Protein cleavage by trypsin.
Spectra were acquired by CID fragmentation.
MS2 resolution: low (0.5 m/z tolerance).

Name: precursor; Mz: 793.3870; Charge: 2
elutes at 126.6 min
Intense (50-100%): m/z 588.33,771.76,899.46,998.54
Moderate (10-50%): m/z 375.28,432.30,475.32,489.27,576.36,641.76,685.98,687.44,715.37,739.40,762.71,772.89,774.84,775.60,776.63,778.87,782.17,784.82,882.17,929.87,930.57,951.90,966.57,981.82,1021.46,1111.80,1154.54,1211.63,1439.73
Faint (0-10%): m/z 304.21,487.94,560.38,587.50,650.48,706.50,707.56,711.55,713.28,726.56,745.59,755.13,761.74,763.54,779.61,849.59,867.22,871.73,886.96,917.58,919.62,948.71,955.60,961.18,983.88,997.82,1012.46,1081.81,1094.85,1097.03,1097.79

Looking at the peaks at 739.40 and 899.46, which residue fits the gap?
Here the gap is 160.06, a match for cysteine (C) with carbamidomethylation with its residue mass of 160.03.

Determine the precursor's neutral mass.
1584.759 Da, calculated as (m/z − 1.00728) × 2.

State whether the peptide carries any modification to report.
Yes, the peptide carries carbamylation on the N-terminus and carbamidomethylation on C8.

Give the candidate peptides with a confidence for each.
[+43.0058]-LFAGGVVC[+57.0215]YTNDVK - probable, 90%

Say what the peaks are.
y8+: 998.54
y7+: 899.46
b6+: 588.33
y13++: 715.37
b5+: 489.27
y6+: 739.40
b7+: 687.44
b13+: 1439.73
y11+: 1211.63
y4+: 475.32
b4+: 432.30
y5+: 576.36
b3+: 375.28
y10+: 1154.54
b2+: 304.21
a6+: 560.38
y13-H2O++: 706.50

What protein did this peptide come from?
Putative competence-damage inducible protein (cinA, P46323), residues 302 to 315.

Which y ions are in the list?
y4, y5, y6, y7, y8, y10, y11 and y13.

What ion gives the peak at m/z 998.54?
The annotation at m/z 998.54 is y8+, which stands for the last 8 residues (VCYTNDVK), charge 1+.

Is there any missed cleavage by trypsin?
There are none.